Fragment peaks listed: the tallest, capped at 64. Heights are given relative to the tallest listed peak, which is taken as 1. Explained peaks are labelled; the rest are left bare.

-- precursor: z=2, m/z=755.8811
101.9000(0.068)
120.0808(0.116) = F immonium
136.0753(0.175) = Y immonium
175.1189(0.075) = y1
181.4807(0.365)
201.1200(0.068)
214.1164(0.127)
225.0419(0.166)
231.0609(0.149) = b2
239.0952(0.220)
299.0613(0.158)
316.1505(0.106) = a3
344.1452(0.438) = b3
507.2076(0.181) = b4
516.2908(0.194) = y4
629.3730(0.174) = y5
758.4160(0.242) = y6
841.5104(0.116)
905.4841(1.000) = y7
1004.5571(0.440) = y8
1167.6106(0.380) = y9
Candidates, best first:
- DDIYVFEININR, 99%
Chemical formula: C68H103N17O22 | Precursor error: +0.9 ppm | Cleavages seen: 8 of 11 | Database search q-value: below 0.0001 | Species: Homo sapiens | Neutral mass: 1509.748 Da

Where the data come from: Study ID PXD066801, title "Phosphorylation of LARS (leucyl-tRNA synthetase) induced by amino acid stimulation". The sample was sourced from Homo sapiens. The study asks which post-translational modifications leucyl-tRNA synthetase (LARS) acquires when cells are stimulated with amino acids, linked to its lysosomal, mTORC1-activating role. FLAG-tagged LARS expressed in HEK293T cells was affinity-purified after 24 h amino acid starvation or after 1 h amino acid restimulation, and the LARS gel band was analysed for phosphorylation. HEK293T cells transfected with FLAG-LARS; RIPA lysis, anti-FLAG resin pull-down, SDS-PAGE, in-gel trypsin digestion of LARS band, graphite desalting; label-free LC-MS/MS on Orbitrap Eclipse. The sample: strain: HEK293T; material: cells; genotype: overexpression of FLAG-tagged LARS; extract: anti-FLAG affinity purification, in-gel digest of LARS band. Protease for the digest: trypsin. The spectra were recorded on Orbitrap Eclipse.